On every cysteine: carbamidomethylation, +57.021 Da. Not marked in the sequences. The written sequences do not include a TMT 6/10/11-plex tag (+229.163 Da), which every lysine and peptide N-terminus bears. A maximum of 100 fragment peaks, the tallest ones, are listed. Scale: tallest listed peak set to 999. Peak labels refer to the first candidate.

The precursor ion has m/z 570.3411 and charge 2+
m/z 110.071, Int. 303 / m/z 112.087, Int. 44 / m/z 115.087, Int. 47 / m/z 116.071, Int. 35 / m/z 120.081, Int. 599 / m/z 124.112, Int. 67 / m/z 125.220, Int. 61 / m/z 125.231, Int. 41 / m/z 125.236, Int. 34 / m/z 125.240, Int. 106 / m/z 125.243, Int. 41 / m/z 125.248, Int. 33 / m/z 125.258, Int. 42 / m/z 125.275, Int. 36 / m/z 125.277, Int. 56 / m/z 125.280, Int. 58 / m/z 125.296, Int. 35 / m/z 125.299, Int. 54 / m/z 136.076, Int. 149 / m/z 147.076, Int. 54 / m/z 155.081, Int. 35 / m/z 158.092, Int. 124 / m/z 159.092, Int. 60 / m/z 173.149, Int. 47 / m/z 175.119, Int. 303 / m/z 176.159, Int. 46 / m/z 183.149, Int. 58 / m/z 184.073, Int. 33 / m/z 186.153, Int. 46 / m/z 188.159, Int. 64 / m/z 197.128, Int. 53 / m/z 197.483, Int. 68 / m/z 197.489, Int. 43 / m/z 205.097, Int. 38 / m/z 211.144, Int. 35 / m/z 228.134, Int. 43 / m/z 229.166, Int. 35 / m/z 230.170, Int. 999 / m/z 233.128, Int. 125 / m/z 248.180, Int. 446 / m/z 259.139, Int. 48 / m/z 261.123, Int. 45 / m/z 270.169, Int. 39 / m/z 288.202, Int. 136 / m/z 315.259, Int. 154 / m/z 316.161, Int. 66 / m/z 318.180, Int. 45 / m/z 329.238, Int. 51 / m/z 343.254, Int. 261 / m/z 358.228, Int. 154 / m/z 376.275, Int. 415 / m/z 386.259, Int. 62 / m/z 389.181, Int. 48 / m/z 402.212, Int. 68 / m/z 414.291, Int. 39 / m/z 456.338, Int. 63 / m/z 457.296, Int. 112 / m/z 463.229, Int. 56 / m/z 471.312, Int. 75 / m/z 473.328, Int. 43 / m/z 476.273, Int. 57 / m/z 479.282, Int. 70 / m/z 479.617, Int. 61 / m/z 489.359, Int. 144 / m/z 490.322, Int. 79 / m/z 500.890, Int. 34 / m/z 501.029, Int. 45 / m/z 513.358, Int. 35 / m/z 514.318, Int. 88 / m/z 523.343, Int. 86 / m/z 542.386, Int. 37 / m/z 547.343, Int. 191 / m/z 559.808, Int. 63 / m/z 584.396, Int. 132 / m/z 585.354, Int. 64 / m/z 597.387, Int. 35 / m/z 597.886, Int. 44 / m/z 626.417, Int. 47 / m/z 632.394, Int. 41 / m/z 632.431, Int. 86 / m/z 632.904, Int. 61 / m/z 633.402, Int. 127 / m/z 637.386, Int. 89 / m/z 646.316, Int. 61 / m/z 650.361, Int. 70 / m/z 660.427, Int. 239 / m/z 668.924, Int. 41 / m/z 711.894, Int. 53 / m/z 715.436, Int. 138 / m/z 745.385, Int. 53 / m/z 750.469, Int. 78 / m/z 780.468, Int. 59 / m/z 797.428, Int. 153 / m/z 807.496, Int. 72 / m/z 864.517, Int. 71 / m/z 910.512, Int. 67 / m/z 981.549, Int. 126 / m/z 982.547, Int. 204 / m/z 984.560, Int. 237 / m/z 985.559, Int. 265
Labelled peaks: y1 = 175.119; y6 = 650.361; y7 = 797.428; b1 = 343.254; b2 = 490.322; b3 = 547.343; b4 = 660.427; b5 = 807.496; b6 = 864.517; y1-17 = 158.092; y2-17 = 259.139; y3-17 = 316.161; y4-17 = 463.229; a1 = 315.259; a4 = 632.431; int FGL = 318.180; imm(R-17) = 112.087; imm(F) = 120.081; cleaved tag = 230.170
Peptide call: LFGLFGTR (99%)
Mods: only the fixed ones | Elemental formula: C52[13C]4H87N12[15N]O12 | Monoisotopic mass: 1138.6702 Da | Error: -2.2 ppm | Share of listed intensity explained: 36% | From protein: Cholesterol 24-hydroxylase-like (LOC115534636, A0A8C5D5I9) | Location: 157-164 | Neutral mass: 1138.668 Da

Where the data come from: Sample organism: Gadus morhua. Experimental condition: material: liver. Proteolysis: trypsin. Fragmentation by HCD; spectra measured on Q Exactive.